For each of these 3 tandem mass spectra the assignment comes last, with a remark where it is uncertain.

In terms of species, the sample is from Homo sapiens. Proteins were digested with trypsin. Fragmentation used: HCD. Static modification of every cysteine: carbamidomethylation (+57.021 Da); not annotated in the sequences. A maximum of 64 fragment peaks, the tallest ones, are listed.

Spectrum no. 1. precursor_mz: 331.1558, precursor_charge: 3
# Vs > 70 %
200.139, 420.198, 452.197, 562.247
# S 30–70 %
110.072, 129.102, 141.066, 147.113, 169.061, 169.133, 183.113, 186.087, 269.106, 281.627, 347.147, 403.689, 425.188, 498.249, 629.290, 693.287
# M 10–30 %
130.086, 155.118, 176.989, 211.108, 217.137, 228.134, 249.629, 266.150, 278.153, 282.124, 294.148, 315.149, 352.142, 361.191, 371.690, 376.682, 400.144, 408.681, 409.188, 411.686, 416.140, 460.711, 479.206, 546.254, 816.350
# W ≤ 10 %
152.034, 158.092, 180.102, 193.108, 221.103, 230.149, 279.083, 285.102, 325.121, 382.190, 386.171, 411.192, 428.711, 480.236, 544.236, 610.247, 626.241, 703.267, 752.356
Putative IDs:
1) ANLMHMM[Oxidation]K (confidence 55%)
2) ANLMHM[Oxidation]MK (confidence 45%)
The peaks do not settle the modification site.
Fragment matches for the first candidate: 147.113 -> y1, 294.148 -> y2, 425.188 -> y3, 562.247 -> y4, 281.627 -> y4++, 693.287 -> y5, 347.147 -> y5++, 403.689 -> y6++, 460.711 -> y7++, 186.087 -> b2, 129.102 -> y1-H2O, 130.086 -> y1-NH3, 230.149 -> y2-CH4SO, 361.191 -> y3-CH4SO, 498.249 -> y4-CH4SO, 544.236 -> y4-H2O, 249.629 -> y4-CH4SO++, 629.290 -> y5-CH4SO, 315.149 -> y5-CH4SO++, 371.690 -> y6-CH4SO++, 428.711 -> y7-CH4SO++, 452.197 -> y7-NH3++, 169.061 -> b2-NH3, 158.092 -> a2, 382.190 -> internal LMH, 400.144 -> internal MHM, 416.140 -> internal HMM[Oxidation], 110.072 -> immonium H

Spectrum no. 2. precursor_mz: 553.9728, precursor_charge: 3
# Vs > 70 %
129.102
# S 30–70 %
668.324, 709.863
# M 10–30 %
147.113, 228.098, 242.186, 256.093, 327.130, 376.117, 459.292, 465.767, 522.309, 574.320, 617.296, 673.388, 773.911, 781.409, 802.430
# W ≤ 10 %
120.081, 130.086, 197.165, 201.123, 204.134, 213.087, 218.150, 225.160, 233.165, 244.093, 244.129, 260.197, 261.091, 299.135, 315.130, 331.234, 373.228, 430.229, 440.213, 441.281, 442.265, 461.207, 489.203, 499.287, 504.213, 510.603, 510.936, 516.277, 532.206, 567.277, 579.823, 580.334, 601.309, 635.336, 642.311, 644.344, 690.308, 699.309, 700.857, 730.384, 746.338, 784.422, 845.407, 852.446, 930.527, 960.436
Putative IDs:
1) LKMEDIKEVN[Deamidated]QALK (confidence 99%)
Fragment matches: 147.113 -> y1, 260.197 -> y2, 331.234 -> y3, 459.292 -> y4, 574.320 -> y5, 673.388 -> y6, 802.430 -> y7, 930.527 -> y8, 465.767 -> y8++, 522.309 -> y9++, 579.823 -> y10++, 644.344 -> y11++, 709.863 -> y12++, 773.911 -> y13++, 516.277 -> y13+++, 242.186 -> b2, 373.228 -> b3, 617.296 -> b5, 730.384 -> b6, 601.309 -> b10++, 700.857 -> b12++, 129.102 -> y1-H2O, 130.086 -> y1-NH3, 441.281 -> y4-H2O, 442.265 -> y4-NH3, 784.422 -> y7-H2O, 635.336 -> y11-H2O++, 225.160 -> b2-NH3, 244.093 -> internal N[Deamidated]Q, 261.091 -> internal ME, 315.130 -> internal N[Deamidated]QA, 376.117 -> internal MED, 489.203 -> internal MEDI, 504.213 -> internal KMED

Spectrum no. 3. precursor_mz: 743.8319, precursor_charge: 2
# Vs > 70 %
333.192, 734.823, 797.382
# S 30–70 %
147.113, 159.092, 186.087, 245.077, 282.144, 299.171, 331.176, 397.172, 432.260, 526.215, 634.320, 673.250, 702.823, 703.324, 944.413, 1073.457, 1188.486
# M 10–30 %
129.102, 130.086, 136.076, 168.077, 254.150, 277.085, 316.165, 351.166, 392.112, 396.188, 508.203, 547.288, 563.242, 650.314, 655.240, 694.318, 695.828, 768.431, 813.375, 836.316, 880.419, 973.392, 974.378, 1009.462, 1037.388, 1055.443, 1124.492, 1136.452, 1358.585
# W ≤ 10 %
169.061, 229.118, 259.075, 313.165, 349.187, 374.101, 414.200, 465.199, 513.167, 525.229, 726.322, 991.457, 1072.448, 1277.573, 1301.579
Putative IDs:
1) QGLDEM[Oxidation]YSDVWK (confidence 99%)
Fragment matches: 147.113 -> y1, 333.192 -> y2, 432.260 -> y3, 547.288 -> y4, 634.320 -> y5, 797.382 -> y6, 944.413 -> y7, 1073.457 -> y8, 1188.486 -> y9, 1301.579 -> y10, 1358.585 -> y11, 186.087 -> b2, 299.171 -> b3, 414.200 -> b4, 129.102 -> y1-H2O, 130.086 -> y1-NH3, 316.165 -> y2-NH3, 880.419 -> y7-CH4SO, 1009.462 -> y8-CH4SO, 1055.443 -> y8-H2O, 1124.492 -> y9-CH4SO, 168.077 -> b2-H2O, 169.061 -> b2-NH3, 282.144 -> b3-NH3, 396.188 -> b4-H2O, 397.172 -> b4-NH3, 525.229 -> b5-H2O, 526.215 -> b5-NH3, 673.250 -> b6-NH3, 836.316 -> b7-NH3, 1037.388 -> b9-H2O, 1136.452 -> b10-H2O, 734.823 -> prec-H2O++, 229.118 -> internal LD, 245.077 -> internal DE, 259.075 -> internal EM[Oxidation]-H2O, 277.085 -> internal EM[Oxidation], 374.101 -> internal DEM[Oxidation]-H2O, 392.112 -> internal DEM[Oxidation], 465.199 -> internal YSDV, 513.167 -> internal M[Oxidation]YSD, 136.076 -> immonium Y, 159.092 -> immonium W